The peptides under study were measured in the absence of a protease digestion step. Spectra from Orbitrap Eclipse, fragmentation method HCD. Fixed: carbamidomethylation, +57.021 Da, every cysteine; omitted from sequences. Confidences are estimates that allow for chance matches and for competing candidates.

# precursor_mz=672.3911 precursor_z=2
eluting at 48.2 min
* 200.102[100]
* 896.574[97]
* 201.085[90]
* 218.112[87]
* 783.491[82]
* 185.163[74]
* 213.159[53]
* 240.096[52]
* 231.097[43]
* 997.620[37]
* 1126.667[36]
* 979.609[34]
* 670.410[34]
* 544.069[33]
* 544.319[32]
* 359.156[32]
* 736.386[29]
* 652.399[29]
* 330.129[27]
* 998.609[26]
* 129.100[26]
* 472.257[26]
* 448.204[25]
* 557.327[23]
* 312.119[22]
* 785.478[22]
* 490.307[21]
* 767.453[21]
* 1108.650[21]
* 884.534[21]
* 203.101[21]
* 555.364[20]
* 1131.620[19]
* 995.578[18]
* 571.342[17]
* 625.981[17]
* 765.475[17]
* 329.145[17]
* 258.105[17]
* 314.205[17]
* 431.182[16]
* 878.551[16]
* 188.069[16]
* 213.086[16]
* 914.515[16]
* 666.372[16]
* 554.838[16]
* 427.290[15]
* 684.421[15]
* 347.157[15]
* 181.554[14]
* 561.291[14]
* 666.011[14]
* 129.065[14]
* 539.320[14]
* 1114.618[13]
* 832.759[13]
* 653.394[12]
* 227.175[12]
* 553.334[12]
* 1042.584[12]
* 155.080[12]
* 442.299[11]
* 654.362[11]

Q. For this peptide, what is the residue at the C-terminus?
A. Alanine, written A.

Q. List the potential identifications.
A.
- IVEKSILLTEQA [99%]

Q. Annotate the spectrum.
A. 185.16 a2 | 200.10 y2-H2O | 201.09 y2-NH3 | 203.10 int. TE-CO | 213.09 int. TE-H2O | 213.16 b2 | 218.11 y2 | 227.18 int. IL | 231.10 int. TE | 240.10 int. EQ-H2O | 258.11 int. EQ | 314.21 a3 | 329.15 y3-H2O | 330.13 y3-NH3 | 347.16 y3 | 359.16 int. TEQ | 427.29 int. SILL | 431.18 y4-NH3 | 442.30 int. KSIL | 448.20 y4 | 490.31 b9-H2O 2+ | 539.32 b5-H2O | 554.84 b10-H2O 2+ | 557.33 b5 | 561.29 y5 | 652.40 b6-H2O | 653.39 b6-NH3 | 670.41 b6 | 765.48 b7-H2O | 783.49 b7 | 896.57 b8 | 979.61 b9-H2O | 997.62 b9 | 1108.65 b10-H2O | 1126.67 b10 | 1131.62 y10

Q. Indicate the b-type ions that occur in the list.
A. b2, b5, b6, b7, b8, b9 and b10.

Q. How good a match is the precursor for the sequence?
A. The error is -2.3 ppm, given a calculated m/z of 672.3927.